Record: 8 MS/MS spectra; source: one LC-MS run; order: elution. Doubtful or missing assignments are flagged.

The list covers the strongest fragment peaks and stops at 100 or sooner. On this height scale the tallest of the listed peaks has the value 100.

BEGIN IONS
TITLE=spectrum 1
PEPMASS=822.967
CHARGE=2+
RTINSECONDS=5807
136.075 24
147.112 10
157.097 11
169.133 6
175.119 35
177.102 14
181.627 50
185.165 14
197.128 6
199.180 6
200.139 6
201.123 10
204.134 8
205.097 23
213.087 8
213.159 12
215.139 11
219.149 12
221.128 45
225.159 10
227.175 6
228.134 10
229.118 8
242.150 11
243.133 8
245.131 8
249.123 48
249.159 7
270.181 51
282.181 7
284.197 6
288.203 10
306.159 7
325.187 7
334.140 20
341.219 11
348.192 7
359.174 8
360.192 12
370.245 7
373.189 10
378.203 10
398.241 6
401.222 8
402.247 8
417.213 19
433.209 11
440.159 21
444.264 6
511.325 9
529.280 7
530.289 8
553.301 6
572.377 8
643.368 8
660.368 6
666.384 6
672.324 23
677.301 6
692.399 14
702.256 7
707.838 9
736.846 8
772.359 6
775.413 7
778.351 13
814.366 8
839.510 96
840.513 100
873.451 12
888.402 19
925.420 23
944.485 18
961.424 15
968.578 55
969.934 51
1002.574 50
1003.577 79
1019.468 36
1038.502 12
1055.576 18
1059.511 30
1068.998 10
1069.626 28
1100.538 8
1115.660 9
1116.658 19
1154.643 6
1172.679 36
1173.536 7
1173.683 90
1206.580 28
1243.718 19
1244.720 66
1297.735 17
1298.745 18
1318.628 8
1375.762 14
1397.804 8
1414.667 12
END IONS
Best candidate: GVLMAGLYPNLIQVR via the M+1 peak, probability 0.85
Modified residues: none
Formula: C75H126N20O19S
Interpreted peaks: y1 +R at 175.119, y3 +QV at 402.247, y7 at 839.510, y8 +Y at 1002.574, y9 +L at 1115.660, y10 +G at 1172.679, y11 +A at 1243.718, b2 +GV at 157.097, b3 +L at 270.181, b4 +M at 401.222, b6 +AG at 529.280, imm. Y at 136.075, y7 iso1 at 840.513, y8 iso1 at 1003.577, y9 iso1 at 1116.658, y10 iso1 at 1173.683, y11 iso1 at 1244.720

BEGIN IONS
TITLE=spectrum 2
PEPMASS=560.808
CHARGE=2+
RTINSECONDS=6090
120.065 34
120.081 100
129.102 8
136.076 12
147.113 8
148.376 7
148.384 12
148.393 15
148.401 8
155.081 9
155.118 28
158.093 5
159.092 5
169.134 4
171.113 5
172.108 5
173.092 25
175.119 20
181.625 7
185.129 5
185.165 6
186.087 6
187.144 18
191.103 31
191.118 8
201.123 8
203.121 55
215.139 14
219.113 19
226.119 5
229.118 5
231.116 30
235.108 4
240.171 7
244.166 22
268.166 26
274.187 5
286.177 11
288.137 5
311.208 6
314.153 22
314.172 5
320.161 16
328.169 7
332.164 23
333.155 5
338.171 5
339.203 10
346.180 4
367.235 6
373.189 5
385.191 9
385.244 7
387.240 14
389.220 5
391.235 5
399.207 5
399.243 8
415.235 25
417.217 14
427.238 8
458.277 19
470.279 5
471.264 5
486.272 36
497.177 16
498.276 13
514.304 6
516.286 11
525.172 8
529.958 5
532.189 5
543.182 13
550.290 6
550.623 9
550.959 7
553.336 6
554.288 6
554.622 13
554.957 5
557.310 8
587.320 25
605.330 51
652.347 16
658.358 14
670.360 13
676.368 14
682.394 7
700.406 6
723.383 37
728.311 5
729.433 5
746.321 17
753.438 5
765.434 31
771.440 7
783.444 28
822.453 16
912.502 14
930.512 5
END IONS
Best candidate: VMTIAPGLFAT, probability 0.99
Modified residues: none
Formula: C52H85N11O14S
Interpreted peaks: y1 +T at 120.065, y2 +A at 191.103, y3 +F at 338.171, y6 +PGL at 605.330, y7 +A at 676.368, b2 +VM at 231.116, b3 +T at 332.164, b5 +IA at 516.286, b7 +PG at 670.360, b8 +L at 783.444, b9 +F at 930.512, y2-H2O at 173.092, y3-H2O at 320.161, y6-H2O at 587.320, y7-H2O at 658.358, y8-H2O at 771.440, b3-H2O at 314.153, b4-H2O at 427.238, b5-H2O at 498.276, b7-H2O at 652.347, b8-H2O at 765.434, b9-H2O at 912.502, a2 at 203.121, int(PG) at 155.081, int(GL) at 171.113, int(IA) at 185.129, int(TI-CO) at 187.144, int(FA-CO) at 191.118, int(TI) at 215.139, int(FA) at 219.113, int(APG) at 226.119, int(PGL) at 268.166, int(TIA) at 286.177, int(MTI-H2O) at 328.169, int(IAPG) at 339.203, int(MTI) at 346.180, int(GLFA) at 389.220, int(PGLF) at 415.235, int(MTIA) at 417.217, int(PGLFA) at 486.272, imm. F at 120.081

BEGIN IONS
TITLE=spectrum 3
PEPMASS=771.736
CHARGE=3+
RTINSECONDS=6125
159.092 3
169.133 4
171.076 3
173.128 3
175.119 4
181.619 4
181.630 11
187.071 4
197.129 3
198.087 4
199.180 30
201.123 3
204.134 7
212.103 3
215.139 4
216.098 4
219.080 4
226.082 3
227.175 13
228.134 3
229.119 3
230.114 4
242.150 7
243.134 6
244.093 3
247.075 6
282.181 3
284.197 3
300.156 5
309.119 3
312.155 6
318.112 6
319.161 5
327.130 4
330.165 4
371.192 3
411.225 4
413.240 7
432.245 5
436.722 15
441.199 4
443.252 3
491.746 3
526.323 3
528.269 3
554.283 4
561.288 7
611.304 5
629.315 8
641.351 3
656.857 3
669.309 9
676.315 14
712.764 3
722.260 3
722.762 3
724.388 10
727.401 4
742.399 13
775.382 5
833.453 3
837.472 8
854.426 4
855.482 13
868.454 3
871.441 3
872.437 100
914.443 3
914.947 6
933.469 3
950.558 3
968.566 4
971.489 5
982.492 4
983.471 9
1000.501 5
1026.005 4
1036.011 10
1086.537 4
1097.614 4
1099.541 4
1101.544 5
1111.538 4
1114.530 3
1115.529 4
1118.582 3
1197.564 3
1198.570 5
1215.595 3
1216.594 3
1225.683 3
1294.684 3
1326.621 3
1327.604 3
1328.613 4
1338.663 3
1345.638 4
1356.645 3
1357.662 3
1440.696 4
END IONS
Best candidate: LIGELDTIIENTQPVDELDGK via the M+1 peak, probability 0.99
Modified residues: none
Formula: C100H166N24O38
Interpreted peaks: y2 +GK at 204.134, y3 +D at 319.161, y4 +L at 432.245, y5 +E at 561.288, y6 +D at 676.315, y7 +V at 775.382, y8 +P at 872.437, y8^2+ at 436.722, y9 +Q at 1000.501, y10 +T at 1101.544, y11 +N at 1215.595, b2 +LI at 227.175, b3 +G at 284.197, b4 +E at 413.240, b5 +L at 526.323, b6 +D at 641.351, b7 +T at 742.399, b8 +I at 855.482, b9 +I at 968.566, b10 +E at 1097.614, y8-H2O at 854.426, y9-H2O at 982.492, y9-NH3 at 983.471, y9-H2O^2+ at 491.746, y11-NH3 at 1198.570, y12-H2O at 1326.621, y12-NH3 at 1327.604, y13-NH3 at 1440.696, b7-H2O at 724.388, b8-H2O at 837.472, b9-H2O at 950.558, b12-H2O at 1294.684, a2 at 199.180, int(PV-CO) at 169.133, int(GE) at 187.071, int(PV) at 197.129, int(NT-H2O) at 198.087, int(LD-CO) at 201.123, int(TQ-H2O) at 212.103, int(TI) at 215.139, int(NT) at 216.098, int(EN-H2O) at 226.082, int(LD) at 229.119, int(TQ) at 230.114, int(EL) at 243.134, int(EN) at 244.093, int(IGE) at 300.156, int(PVD) at 312.155, int(LDT) at 330.165, int(PVDE) at 441.199, int(LDTI) at 443.252, int(PVDEL) at 554.283, int(PVDELD) at 669.309, y11 iso1 at 1216.594, y12-NH3 iso1 at 1328.613

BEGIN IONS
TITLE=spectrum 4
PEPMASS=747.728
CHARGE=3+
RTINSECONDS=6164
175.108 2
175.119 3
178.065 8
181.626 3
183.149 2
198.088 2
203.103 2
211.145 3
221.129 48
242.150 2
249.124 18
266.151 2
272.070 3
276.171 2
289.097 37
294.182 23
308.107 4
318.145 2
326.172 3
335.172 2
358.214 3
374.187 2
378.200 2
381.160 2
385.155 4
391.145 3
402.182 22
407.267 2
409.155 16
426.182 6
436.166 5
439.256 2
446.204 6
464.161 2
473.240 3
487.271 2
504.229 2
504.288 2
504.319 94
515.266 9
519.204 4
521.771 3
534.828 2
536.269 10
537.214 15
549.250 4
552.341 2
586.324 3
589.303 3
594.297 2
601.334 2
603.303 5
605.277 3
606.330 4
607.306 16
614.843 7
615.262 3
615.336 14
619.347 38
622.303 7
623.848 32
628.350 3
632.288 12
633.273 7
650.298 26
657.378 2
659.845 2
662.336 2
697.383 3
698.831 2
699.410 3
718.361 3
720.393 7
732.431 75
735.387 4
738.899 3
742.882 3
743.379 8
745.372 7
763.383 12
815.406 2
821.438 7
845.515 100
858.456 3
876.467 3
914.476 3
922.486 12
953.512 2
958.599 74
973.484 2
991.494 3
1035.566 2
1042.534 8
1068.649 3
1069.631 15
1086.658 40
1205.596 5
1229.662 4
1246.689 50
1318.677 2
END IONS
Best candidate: TTSFQHLVQYLTTIAGTSGSK via the M+1 peak, probability 0.90
Modified residues: none
Formula: C99H158N26O33
Interpreted peaks: y4 at 378.200, y6 +GT at 536.269, y7 +A at 607.306, y8 +I at 720.393, y9 +T at 821.438, y10 +T at 922.486, y11 +L at 1035.566, b2 +TT at 203.103, b7 at 815.406, b8 +V at 914.476, b9 +Q at 1042.534, b9^2+ at 521.771, b10 +Y at 1205.596, b10^2+ at 603.303, b11 +L at 1318.677, b11^2+ at 659.845, b10-H2O^2+ at 594.297, a2 at 175.108

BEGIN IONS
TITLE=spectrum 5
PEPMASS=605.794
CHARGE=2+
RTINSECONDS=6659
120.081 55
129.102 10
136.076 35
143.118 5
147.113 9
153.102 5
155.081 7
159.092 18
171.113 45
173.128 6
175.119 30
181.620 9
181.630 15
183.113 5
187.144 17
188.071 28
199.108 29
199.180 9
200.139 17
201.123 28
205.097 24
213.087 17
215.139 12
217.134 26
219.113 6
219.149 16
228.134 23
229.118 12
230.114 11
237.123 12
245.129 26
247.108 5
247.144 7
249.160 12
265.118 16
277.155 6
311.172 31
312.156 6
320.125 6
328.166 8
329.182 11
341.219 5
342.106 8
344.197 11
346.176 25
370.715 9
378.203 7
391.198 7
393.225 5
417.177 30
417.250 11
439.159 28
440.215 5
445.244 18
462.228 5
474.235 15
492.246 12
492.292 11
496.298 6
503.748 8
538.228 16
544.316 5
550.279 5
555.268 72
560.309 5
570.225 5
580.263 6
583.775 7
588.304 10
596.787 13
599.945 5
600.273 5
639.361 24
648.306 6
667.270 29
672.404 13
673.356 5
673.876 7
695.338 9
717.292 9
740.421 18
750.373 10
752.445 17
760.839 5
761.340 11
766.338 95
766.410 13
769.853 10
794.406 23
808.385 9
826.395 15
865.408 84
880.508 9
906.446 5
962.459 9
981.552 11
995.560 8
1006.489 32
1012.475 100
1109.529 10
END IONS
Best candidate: TPFVVEVPDW and a sodium ion in place of a proton (+21.982 Da), position not fixed by the fragments, probability 0.90
Interpreted peaks: y1 +W at 205.097, y2 +D[+21.9819] at 342.106, y3 +P at 439.159, y4 +V at 538.228, y5 +E at 667.270, y6 +V at 766.338, y7 +V at 865.408, y8 +F at 1012.475, y9 +P at 1109.529, b2 +TP at 199.108, b3 +F at 346.176, b4 +V at 445.244, b5 +V at 544.316, b6 +E at 673.356, b9 +VPD[+21.9819] at 1006.489, b3-H2O at 328.166, a2 at 171.113, a4 at 417.250, parent-H2O^2+ at 596.787, int(PFV) at 344.197, imm. F at 120.081, imm. W at 159.092

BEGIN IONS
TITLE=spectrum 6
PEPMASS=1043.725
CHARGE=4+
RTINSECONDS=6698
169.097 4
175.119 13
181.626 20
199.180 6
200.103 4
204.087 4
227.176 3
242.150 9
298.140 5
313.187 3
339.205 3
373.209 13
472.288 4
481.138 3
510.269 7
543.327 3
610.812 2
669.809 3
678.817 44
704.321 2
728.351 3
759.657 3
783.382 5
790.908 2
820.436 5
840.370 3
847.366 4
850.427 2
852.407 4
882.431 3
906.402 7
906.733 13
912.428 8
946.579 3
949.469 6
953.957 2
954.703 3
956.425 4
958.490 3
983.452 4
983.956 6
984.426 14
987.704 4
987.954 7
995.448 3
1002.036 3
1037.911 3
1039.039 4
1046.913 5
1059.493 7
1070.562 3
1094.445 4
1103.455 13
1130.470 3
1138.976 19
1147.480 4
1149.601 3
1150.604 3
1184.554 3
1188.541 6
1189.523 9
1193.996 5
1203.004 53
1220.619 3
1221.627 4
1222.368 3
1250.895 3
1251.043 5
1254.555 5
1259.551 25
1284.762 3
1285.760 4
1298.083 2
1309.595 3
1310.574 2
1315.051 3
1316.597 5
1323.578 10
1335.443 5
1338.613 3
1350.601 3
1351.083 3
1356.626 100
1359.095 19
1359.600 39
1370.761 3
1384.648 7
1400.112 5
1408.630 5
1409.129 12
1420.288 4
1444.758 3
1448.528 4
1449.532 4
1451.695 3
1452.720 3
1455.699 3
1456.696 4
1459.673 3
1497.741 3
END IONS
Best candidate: C[+39.9949]SDYDSDGSHDLIGTFHTTLAQLQAVPAEFEC[+57.0215]IHPEK, probability 0.35
Interpreted peaks: y3 +PEK at 373.209, y4 +H at 510.269, y6 +C[+57.0215]I at 783.382, y7 +E at 912.428, y8 +F at 1059.493, y9 +E at 1188.541, y11 +PA at 1356.626, y11^2+ at 678.817, y12 +V at 1455.699, y12^2+ at 728.351, b11 at 1222.368, b12 +L at 1335.443, b13 +I at 1448.528, b19^2+ at 1046.913, b20^2+ +L at 1103.455, b21^2+ +A at 1138.976, b21^3+ at 759.657, b22^2+ +Q at 1203.004, b24^2+ +LQ at 1323.578, b25^2+ +A at 1359.095, b25^3+ at 906.402, b26^2+ +V at 1408.630, b28^3+ +PA at 995.448, y11-H2O at 1338.613, y11-H2O^2+ at 669.809, b19-H2O^2+ at 1037.911, b20-H2O^2+ at 1094.445, b22-H2O^2+ at 1193.996, b23-NH3^2+ at 1251.043, b24-NH3^2+ at 1315.051, b26-NH3^2+ at 1400.112, int(PA) at 169.097, int(LI-CO) at 199.180, int(AQ) at 200.103, int(LI) at 227.176, int(QL) at 242.150, int(PAE) at 298.140, int(LAQ) at 313.187, int(AVPA) at 339.205, b25^3+ iso1 at 906.733, b25^2+ iso1 at 1359.600, b26^2+ iso1 at 1409.129, b13 iso1 at 1449.532, y12 iso1 at 1456.696

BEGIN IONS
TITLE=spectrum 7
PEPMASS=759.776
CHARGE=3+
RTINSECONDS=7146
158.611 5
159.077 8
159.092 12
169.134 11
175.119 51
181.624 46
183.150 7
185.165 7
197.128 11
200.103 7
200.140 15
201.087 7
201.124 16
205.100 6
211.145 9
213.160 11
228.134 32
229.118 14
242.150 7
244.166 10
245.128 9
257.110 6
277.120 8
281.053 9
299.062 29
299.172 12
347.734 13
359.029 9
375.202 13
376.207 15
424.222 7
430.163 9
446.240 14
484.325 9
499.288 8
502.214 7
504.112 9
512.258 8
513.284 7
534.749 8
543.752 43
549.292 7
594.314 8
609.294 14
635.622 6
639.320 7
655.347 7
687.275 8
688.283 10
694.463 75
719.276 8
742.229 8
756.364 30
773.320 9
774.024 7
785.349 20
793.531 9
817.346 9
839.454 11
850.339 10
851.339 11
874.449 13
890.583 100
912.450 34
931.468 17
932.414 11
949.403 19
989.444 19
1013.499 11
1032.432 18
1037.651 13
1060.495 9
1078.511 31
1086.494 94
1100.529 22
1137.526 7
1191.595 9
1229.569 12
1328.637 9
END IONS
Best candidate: NLAVEQLALSAEFPVPLPVLR via the M+1 peak, probability 0.99
Modified residues: none
Formula: C106H174N26O29
Interpreted peaks: y1 +R at 175.119, y4 +PVL at 484.325, y6 +PL at 694.463, y6^2+ at 347.734, y7 +V at 793.531, y8 +P at 890.583, y9 +F at 1037.651, b2 +NL at 228.134, b3 +A at 299.172, b6 +VEQ at 655.347, a2 at 200.140

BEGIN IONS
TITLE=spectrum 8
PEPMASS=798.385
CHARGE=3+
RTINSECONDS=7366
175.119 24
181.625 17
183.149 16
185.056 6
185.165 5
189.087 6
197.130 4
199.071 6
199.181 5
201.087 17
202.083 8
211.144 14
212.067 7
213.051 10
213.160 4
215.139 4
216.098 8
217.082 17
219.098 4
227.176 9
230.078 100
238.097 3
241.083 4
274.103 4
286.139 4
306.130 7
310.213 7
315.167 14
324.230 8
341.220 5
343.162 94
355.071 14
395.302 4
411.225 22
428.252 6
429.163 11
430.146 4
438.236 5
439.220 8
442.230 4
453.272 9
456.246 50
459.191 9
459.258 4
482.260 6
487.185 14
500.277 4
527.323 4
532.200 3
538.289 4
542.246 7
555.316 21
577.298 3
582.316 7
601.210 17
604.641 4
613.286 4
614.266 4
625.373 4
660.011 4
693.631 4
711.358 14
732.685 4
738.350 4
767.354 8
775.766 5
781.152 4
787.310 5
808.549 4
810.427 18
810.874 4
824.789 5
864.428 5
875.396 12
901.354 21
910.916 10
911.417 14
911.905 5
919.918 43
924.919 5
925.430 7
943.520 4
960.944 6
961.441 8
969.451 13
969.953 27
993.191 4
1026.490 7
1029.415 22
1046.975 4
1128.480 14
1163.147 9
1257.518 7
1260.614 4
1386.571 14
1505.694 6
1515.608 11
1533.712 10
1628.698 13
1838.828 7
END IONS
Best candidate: DNLIVPILEEEVQNSVSGESEA plus a sodium ion in place of a proton (+21.982 Da), site not determined, probability 0.90
Interpreted peaks: y2 +EA at 219.098, y3 +S at 306.130, y6 +SGE[+21.9819] at 601.210, y8 +SV at 787.310, y9 +N at 901.354, y10 +Q at 1029.415, y11 +V at 1128.480, y12 +E at 1257.518, y13 +E at 1386.571, y14 +E at 1515.608, y15 +L at 1628.698, y17 +PI at 1838.828, b2 +DN at 230.078, b3 +L at 343.162, b4 +I at 456.246, b5 +V at 555.316, y2-H2O at 201.087, b2-H2O at 212.067, b2-NH3 at 213.051, b4-H2O at 438.236, b4-NH3 at 439.220, b5-NH3 at 538.289, a2 at 202.083, a3 at 315.167, a4 at 428.252, a5 at 527.323, int(PI-CO) at 183.149, int(IV-CO) at 185.165, int(SE-CO) at 189.087, int(VP) at 197.130, int(SE-H2O) at 199.071, int(LI-CO) at 199.181, int(PI) at 211.144, int(IV) at 213.160, int(SE) at 217.082, int(LI) at 227.176, int(IVP) at 310.213, int(PIL) at 324.230, int(NLI) at 341.220, int(PILE) at 453.272, int(PILEE) at 582.316, int(PILEEE) at 711.358

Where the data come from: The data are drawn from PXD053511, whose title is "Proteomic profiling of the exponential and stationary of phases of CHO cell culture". The biological material was derived from Cricetulus griseus. A non-antibody-producing CHO-K1GS cell line was grown in shake flasks to compare the proteome of exponential and stationary growth phases. Cells were harvested at 96 h (exponential, n = 4 flasks) and at 168 h (stationary, n = 4 flasks) after seeding. Protease for the digest: trypsin. Instrument = Orbitrap Eclipse; fragmentation = HCD.